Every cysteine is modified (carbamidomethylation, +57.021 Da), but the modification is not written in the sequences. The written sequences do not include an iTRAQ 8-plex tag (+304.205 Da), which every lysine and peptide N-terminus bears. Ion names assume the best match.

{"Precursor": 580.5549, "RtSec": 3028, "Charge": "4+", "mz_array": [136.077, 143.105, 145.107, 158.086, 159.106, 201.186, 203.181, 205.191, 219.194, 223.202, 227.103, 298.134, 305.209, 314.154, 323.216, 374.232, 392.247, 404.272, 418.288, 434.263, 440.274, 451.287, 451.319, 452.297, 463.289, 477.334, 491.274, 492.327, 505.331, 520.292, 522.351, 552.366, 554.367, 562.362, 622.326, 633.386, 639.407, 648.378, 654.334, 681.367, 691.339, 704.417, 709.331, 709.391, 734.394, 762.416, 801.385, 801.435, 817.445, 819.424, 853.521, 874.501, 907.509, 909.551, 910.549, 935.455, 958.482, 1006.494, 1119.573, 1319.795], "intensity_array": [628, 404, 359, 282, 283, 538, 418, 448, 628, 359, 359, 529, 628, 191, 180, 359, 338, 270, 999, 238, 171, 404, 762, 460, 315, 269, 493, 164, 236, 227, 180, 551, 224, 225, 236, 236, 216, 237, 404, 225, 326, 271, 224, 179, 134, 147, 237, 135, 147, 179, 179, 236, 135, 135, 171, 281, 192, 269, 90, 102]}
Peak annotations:
- 451.32: y1+
- 305.21: tag ion
- 552.37: y2+
- 463.29: a1+
- 935.46: b5+
- 1006.49: b6+
- 622.33: b2+
- 681.37: a3+
- 639.41: y3+
- 1119.57: b7+
Candidates:
- WMSPEAILEGDFSTK, probability 0.99
Modifications: only the fixed ones | Formula: C91[13C]14H163N23[15N]2O31S | Monoisotopic mass: 2318.2078 Da | Mass error: -7.4 ppm | Share of listed intensity explained: 19% | Protein match: Protein tyrosine kinase 7 (inactive) (PTK7, A0ABI8AJ83) | Taxon: Felis catus

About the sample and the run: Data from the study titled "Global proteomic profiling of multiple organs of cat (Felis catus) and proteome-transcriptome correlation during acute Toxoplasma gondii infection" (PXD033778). The sample under study is from Felis catus. Recorded for this sample: time: 7 days post-infection. Peptides were generated by digestion with trypsin. The mass spectrometer was TripleTOF 5600.